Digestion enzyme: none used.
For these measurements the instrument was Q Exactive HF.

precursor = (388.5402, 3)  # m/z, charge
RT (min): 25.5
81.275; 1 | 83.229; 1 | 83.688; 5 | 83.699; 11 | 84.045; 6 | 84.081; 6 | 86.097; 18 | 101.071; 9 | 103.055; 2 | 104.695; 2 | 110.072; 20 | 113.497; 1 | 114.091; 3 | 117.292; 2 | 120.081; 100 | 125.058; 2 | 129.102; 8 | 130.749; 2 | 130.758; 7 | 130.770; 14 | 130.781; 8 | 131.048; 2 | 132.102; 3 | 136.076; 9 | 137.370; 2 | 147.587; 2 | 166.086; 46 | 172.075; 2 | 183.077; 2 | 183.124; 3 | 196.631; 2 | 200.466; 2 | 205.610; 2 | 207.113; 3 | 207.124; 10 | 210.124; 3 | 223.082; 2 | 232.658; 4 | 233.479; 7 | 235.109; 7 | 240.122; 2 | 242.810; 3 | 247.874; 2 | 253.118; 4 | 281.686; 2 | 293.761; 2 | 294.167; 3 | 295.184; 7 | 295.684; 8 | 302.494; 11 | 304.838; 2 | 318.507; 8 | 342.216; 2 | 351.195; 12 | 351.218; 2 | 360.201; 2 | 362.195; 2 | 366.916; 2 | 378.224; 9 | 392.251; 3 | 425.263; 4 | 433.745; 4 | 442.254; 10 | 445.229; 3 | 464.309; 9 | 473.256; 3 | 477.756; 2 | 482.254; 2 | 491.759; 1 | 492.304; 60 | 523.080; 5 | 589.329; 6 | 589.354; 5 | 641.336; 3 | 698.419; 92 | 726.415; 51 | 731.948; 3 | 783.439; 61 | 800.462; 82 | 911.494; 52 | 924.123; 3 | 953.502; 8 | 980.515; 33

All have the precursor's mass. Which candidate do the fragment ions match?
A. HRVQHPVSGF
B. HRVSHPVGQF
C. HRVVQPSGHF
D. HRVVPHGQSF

Answer: D
Per candidate, the matched b and y ions number 3 for A, 3 for B, 4 for C and 10 for D.

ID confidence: firm
Peak assignments:
ion	m/z
y1	166.09
y2	253.12
b2	294.17
b2(2+)	147.59
b4	492.30
b5	589.35
b5(2+)	295.18
b6	726.42
b7	783.44
b8	911.49
y2-H2O	235.11
b9-H2O	980.52
a4	464.31
a6	698.42
immonium Q-NH3	84.05
immonium Q	101.07
immonium H	110.07
immonium F	120.08